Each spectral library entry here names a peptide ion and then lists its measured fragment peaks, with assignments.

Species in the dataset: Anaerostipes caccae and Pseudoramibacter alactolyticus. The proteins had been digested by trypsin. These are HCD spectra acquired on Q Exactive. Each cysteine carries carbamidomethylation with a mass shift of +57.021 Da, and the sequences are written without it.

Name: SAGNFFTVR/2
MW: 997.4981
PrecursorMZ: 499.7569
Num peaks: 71
70.066 27
72.081 26 imm(V)
74.061 9 imm(T)
84.045 11
84.081 28
86.097 100
87.056 5 imm(N)
88.040 4
89.676 3
98.072 5
101.072 4
102.055 16
107.264 3
110.072 15
115.086 4
120.081 16 imm(F)
129.066 3
129.103 24
130.086 7
131.082 32 a2
136.076 25
138.890 2
143.082 3
143.118 3
147.113 10
157.134 7
159.077 12 b2
166.061 12
169.133 7
171.112 4
173.129 5
175.119 16 y1
185.129 3
186.124 5
193.121 4
197.129 5
199.181 4
201.123 8
204.134 19
216.099 3 b3
223.156 4
226.119 3
234.123 6
234.144 4
235.121 3
243.133 3
251.150 20
265.632 8
274.189 3 y2
278.928 4
280.167 5
285.120 4
298.175 3
304.162 4
314.650 3
317.218 8
363.175 3
375.235 6 y3
404.247 4
430.303 8
522.303 10 y4
530.252 13
541.331 3
548.314 4
559.344 3
630.417 6
669.369 9 y5
783.410 4 y6
823.407 5 y7-NH3
840.439 16 y7
841.427 4
Assignment confidence: 99%

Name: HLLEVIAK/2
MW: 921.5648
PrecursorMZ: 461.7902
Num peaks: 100
69.071 2
70.066 26
72.077 3
72.081 53 imm(V)
73.047 3
74.061 8
75.056 2
82.066 2
83.061 2
84.045 5 imm(E-H2O)
84.081 43 imm(K-NH3)
85.077 2
86.061 2
86.097 90 imm(L/I)
87.056 2
88.040 2
100.076 2
101.071 10
101.108 5 imm(K)
102.056 4 imm(E)
104.053 7
110.072 100 imm(H)
113.071 4
116.082 2
117.066 5
119.081 2
120.081 6
127.087 3
129.102 48 y1-H2O
130.086 28 y1-NH3
133.060 2
136.076 6
138.066 7
143.118 8
144.065 3
147.113 43 y1
149.045 2
150.058 3
155.082 3
155.118 2
157.134 4 IA-CO internal
158.092 2
169.086 3
175.119 8
178.134 6
183.114 2
185.093 2
185.129 3 IA internal
187.144 21
189.088 2
199.181 3 LL-CO internal
200.139 8 y2-H2O
201.124 6 y2-NH3
206.129 2
213.160 4 VI internal
215.139 4 LE-CO internal
218.150 39 y2
218.171 2
223.155 48 a2
223.177 3
227.176 6 LL internal
243.134 8 LE internal
244.166 2
251.150 46 b2
278.150 2
283.010 2
296.162 2
331.235 10 y3
341.017 11
342.203 13 LEV internal
346.224 7 b3-H2O
356.217 8 LLE internal
357.691 3
359.029 12
364.234 5 b3
387.265 2
413.239 3 EVIA internal
419.717 3
429.093 3
430.303 3 y4
455.288 9 LLEV internal
471.300 2
479.259 2
480.243 4
486.260 3
493.277 21 b4
502.298 2
559.343 5 y5
564.346 7 a5
565.337 2
574.328 2
592.347 34 b5
649.849 3
672.429 18 y6
677.426 2
705.425 8 b6
714.372 4
776.451 2
785.514 9 y7
801.408 2
Assignment confidence: 99%

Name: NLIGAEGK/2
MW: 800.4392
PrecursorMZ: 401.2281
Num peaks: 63
59.061 2
69.071 1
70.029 3
70.066 8
72.081 3
84.045 1 imm(E-H2O)
84.081 10 imm(K-NH3)
86.097 69 imm(L/I)
87.045 1
87.056 7 a1
88.040 24
101.072 4 GA-CO internal
101.108 1 imm(K)
102.056 3 imm(E)
110.072 1
115.050 2
129.066 5 GA internal
129.102 14 y1-H2O
130.086 3 y1-NH3
136.076 1
138.092 2
141.102 6
147.113 6 y1
155.118 14
157.134 1
171.113 5 IG internal
175.119 1
183.113 21
186.124 6 y2-H2O
187.071 2 EG internal
197.128 1
199.180 4 LI-CO internal
200.140 100 a2
201.087 1 AE internal
204.135 30 y2
211.108 1 b2-NH3
227.174 1 LI internal
228.134 26 b2
242.150 5 IGA internal
258.108 3 GAE internal
279.170 4
282.181 2
294.181 2
296.198 1
297.155 1
307.166 2
315.130 2 GAEG internal
315.166 12 y3-H2O
323.207 1 b3-H2O
333.177 9 y3
341.218 6 b3
343.197 2
349.200 3
371.193 4 IGAE internal
384.199 6
404.214 7 y4
426.195 1
443.223 2 y5-H2O
461.236 46 y5
556.305 2 y6-H2O
574.320 38 y6
584.301 2
697.388 5
Assignment confidence: 99%

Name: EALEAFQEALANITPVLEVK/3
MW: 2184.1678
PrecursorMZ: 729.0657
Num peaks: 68
155.081 6
157.133 7 AL-CO internal
169.133 12 PV-CO internal
173.092 16 a2
183.076 15 b2-H2O
185.128 11 AL internal
186.087 11 AN internal
197.128 16 PV internal
199.106 5 TP internal
200.138 8
201.087 31 b2
201.123 6
215.139 6 IT internal
218.282 5
241.082 7
243.133 22 LE internal
246.181 10 y2
254.151 7
258.108 10 QE internal
265.350 6
268.166 17
276.136 11 FQ internal
296.160 18 b3-H2O
296.191 6
299.173 13 LAN internal
314.172 15 b3
329.144 9 QEA internal
342.717 11 y6 2+
375.222 8 y3
410.205 7
425.204 14 b4-H2O
438.590 7
439.255 30 PVLE internal
476.216 15 EAFQ internal
488.310 19 y4
495.295 12
496.242 20 b5-H2O
514.253 18 b5
538.325 12 PVLEV internal
540.306 19
547.248 8
595.320 9
605.257 11
633.316 7
660.340 11
661.319 19 b6
676.296 9
684.430 100 y6
696.356 9
727.383 8
733.397 10
766.234 7
785.475 100 y7
789.379 18 b7
790.397 11
804.443 16
809.449 18
853.489 10
898.563 22 y8
917.520 35
918.402 11
919.429 15
971.455 9 b9-H2O
989.458 28 b9
1012.601 43 y9
1030.595 14
1066.611 9 y10-NH3
1083.650 41 y10
Assignment confidence: 99%

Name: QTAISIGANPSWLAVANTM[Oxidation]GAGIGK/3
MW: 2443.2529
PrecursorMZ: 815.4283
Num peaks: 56
171.112 12 IG internal
171.149 12
175.119 13
185.092 23 PS internal
186.125 14 y2-H2O
186.168 12
201.123 32 IS internal
204.134 65 y2
212.103 20 b2-H2O
227.101 15
228.172 13
230.114 35 b2
272.173 26 WL-CO internal
281.122 16
300.171 18 WL internal
301.150 34 b3
369.210 21
374.241 46 y4
396.223 25 b4-H2O
397.206 29 b4-NH3
409.188 22
410.937 16
414.235 30 b4
443.227 21
465.247 18
466.233 27
502.302 52 y6
555.288 29 PSWLA internal
579.311 22
596.343 33 b6-H2O
604.808 32
649.331 27 y7
724.398 23 b8-H2O
726.369 19
742.400 29 b8
800.421 44 y9-CH4SO
838.439 33 b9-H2O
839.430 21 b9-NH3
856.451 57 b9
864.431 74 y9
871.461 44 y10-CH4SO
903.450 23
935.458 97 y10
971.542 24
1022.523 65 b11-H2O
1034.529 69 y11
1040.543 29 b11
1041.561 47 y12-CH4SO
1103.640 22
1105.560 100 y12
1106.578 34
1154.678 33
1180.582 26
1218.647 48 y13
1219.672 25
1226.628 26 b12
Assignment confidence: 99%